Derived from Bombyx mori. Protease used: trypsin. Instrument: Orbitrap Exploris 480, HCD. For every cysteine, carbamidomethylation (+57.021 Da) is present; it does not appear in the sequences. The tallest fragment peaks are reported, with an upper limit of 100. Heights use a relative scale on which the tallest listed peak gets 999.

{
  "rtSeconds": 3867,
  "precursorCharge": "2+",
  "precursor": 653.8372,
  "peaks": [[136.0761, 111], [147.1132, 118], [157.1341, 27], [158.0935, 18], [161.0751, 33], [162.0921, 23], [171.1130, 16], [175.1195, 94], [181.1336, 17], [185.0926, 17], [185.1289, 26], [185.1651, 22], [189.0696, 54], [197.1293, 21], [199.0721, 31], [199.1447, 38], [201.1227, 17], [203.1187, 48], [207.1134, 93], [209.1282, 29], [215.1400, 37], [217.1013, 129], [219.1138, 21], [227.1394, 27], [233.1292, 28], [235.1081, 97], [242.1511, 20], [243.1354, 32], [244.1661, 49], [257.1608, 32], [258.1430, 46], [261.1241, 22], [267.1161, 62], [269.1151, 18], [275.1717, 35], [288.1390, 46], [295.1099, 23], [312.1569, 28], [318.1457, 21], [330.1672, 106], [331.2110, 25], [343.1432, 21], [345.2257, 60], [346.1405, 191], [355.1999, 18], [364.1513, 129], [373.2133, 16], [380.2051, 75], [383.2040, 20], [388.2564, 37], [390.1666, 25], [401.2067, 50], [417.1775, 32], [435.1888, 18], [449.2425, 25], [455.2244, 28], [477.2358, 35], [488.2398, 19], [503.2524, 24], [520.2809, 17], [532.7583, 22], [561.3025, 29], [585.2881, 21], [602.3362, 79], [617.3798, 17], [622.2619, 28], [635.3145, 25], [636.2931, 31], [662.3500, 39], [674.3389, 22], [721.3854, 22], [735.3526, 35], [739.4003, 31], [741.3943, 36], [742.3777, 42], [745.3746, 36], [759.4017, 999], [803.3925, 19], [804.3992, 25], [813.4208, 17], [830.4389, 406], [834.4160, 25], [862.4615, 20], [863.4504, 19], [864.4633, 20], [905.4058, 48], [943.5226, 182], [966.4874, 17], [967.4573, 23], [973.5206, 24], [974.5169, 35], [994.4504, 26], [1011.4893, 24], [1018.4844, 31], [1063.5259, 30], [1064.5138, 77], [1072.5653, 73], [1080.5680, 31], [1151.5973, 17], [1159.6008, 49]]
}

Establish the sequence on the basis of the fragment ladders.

Converting the precursor at m/z 653.8372 (2+) to neutral mass gives 1305.660 Da.

The y-ion series, read from the C-terminus, with a start of 19.018 (water plus a proton):
y1 175.1195: +156.1017 = R
y3 345.2257: +170.1062 = tentatively A + V, or G + L/I, order unknown
y5 561.3025: +216.0768 = tentatively D + T, or E + S, order unknown
y6 662.3500: +101.0475 = T
y7 759.4017: +97.0517 = P
y8 830.4389: +71.0372 = A
y9 943.5226: +113.0837 = L/I
y10 1072.5653: +129.0427 = E
y11 1159.6008: +87.0355 = S
Intact peptide (MH+) less the final y ion: 147.07 = F

Series: b; read from: N-terminus; start: a proton (1.007):
b2 235.1081: +234.1008 = tentatively A + Y, or F + S, or H + P, order unknown
b3 364.1513: +129.0432 = E
b4 477.2358: +113.0845 = L/I

What the steps support is FSELAPT{216.0768}{170.1062}R; they leave the rest open. Each L may be isoleucine.

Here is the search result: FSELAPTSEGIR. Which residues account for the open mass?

The gap of 216.0768 is SE, calculated 216.075.
The gap of 170.1062 is GI, calculated 170.106.
Whole peptide: calculated 1305.656 Da, measured 1305.660.

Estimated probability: 0.99
Assignments: 157.1341 LA-CO internal; 158.0935 y1-NH3; 171.1130 GI internal; 175.1195 y1; 185.1289 LA internal; 207.1134 a2; 215.1400 EL-CO internal; 235.1081 b2; 243.1354 EL internal; 312.1569 SEL-H2O internal; 330.1672 SEL internal; 345.2257 y3; 346.1405 b3-H2O; 364.1513 b3; 380.2051 y7 2+; 401.2067 SELA internal; 449.2425 a4; 477.2358 b4; 561.3025 y5; 585.2881 PTSEGI internal; 662.3500 y6; 741.3943 y7-H2O; 742.3777 y7-NH3; 759.4017 y7; 830.4389 y8; 943.5226 y9; 1072.5653 y10; 1159.6008 y11